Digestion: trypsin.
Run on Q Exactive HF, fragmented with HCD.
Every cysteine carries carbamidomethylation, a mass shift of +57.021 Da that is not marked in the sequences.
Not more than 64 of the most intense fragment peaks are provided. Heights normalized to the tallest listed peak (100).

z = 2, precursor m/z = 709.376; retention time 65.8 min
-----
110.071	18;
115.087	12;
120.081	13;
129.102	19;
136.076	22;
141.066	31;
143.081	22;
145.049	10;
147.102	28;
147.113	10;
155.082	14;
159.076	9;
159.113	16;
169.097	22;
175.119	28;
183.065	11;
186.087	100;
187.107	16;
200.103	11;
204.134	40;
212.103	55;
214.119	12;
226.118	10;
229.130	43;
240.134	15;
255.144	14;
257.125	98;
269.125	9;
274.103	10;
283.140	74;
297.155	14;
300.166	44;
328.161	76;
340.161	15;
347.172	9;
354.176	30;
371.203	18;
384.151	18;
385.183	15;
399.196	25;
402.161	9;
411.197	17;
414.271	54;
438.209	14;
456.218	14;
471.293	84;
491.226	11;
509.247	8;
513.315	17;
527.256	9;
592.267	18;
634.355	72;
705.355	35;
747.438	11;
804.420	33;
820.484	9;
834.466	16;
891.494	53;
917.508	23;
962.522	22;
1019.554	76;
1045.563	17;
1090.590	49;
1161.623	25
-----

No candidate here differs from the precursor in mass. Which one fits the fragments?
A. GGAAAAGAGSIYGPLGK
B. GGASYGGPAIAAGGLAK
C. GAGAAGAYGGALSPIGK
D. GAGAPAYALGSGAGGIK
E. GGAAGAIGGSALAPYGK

The answer is GGAAAAGAGSIYGPLGK, option A.

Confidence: 99%
Fragment matches:
186.087,b3
257.125,b4
471.293,y5
328.161,b5
1019.554,y11
634.355,y6
414.271,y4
891.494,y9
1090.590,y12
300.166,a5
229.130,a4
204.134,y2
399.196,b6
1161.623,y13
136.076,immonium Y
962.522,y10
143.081,int. AA
129.102,y1-H2O
371.203,a6
834.466,y8
187.107,y2-NH3
155.082,int. GP
438.209,b7-H2O
456.218,b7
214.119,int. AAA
115.087,int. AA-CO
200.103,int. GAA
747.438,y7
147.113,y1
527.256,b8
509.247,b8-H2O